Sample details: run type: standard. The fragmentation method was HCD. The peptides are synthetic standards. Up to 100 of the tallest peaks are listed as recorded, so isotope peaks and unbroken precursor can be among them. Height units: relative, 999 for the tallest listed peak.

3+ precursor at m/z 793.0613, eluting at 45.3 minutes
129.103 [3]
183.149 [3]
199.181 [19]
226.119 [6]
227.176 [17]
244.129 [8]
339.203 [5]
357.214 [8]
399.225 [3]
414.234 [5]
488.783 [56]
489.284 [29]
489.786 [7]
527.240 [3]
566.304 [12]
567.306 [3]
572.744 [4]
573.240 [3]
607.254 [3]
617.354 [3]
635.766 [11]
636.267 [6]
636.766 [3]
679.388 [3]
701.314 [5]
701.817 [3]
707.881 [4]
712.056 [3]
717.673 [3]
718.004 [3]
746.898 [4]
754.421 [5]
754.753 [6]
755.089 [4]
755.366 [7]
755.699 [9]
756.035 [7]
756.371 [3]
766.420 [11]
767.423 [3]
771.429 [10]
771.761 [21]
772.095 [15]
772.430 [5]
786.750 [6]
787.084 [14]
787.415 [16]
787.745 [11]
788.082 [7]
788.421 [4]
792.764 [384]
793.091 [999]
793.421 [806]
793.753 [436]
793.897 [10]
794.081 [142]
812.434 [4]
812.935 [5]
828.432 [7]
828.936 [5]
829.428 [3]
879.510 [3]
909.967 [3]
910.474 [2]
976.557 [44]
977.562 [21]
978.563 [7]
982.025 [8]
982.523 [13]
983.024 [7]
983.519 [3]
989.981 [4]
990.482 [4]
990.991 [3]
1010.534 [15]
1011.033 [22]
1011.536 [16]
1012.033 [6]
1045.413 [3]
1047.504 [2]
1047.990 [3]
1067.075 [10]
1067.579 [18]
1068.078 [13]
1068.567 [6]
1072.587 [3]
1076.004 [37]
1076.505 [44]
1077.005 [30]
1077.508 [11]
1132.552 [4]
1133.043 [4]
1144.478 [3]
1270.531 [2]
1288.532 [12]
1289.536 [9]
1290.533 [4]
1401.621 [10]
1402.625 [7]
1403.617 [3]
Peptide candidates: {"ILGDC[+57.0215]YYC[+57.0215]VSGLPISLPNHAK": "99%"}
Elemental formula: C106H165N27O31S2; Theoretical neutral mass: 2376.1606 Da; Mass error: +0.6 ppm; Observed mass: 2376.162 Da; Order not fixed by the main ion series: S10-G11, P17-K21
Fragment ions: 566.304: y5 | 679.388: y6 | 766.420: y7 | 879.510: y8 | 976.557: y9 | 488.783: y9(2+) | 617.354: y12(2+) | 746.898: y14(2+) | 828.432: y15(2+) | 909.967: y16(2+) | 989.981: y17(2+) | 1047.504: y18(2+) | 1076.004: y19(2+) | 717.673: y19(3+) | 1132.552: y20(2+) | 755.366: y20(3+) | 227.176: b2 | 399.225: b4 | 1045.413: b8 | 1144.478: b9 | 1288.532: b11 | 1401.621: b12 | 129.103: y1-H2O | 1270.531: b11-H2O | 199.181: a2 | 226.119: VSG-H2O internal | 244.129: VSG internal | 357.214: VSGL internal | 489.284: y9(2+) 13C | 489.786: y9(2+) 13C2 | 567.306: y5 13C | 718.004: y19(3+) 13C | 755.699: y20(3+) 13C | 756.035: y20(3+) 13C2 | 756.371: y20(3+) 13C3 | 767.423: y7 13C | 828.936: y15(2+) 13C | 910.474: y16(2+) 13C | 977.562: y9 13C | 978.563: y9 13C2 | 990.482: y17(2+) 13C | 990.991: y17(2+) 13C2 | 1076.505: y19(2+) 13C | 1077.005: y19(2+) 13C2 | 1077.508: y19(2+) 13C3 | 1289.536: b11 13C | 1290.533: b11 13C2 | 1402.625: b12 13C | 1403.617: b12 13C2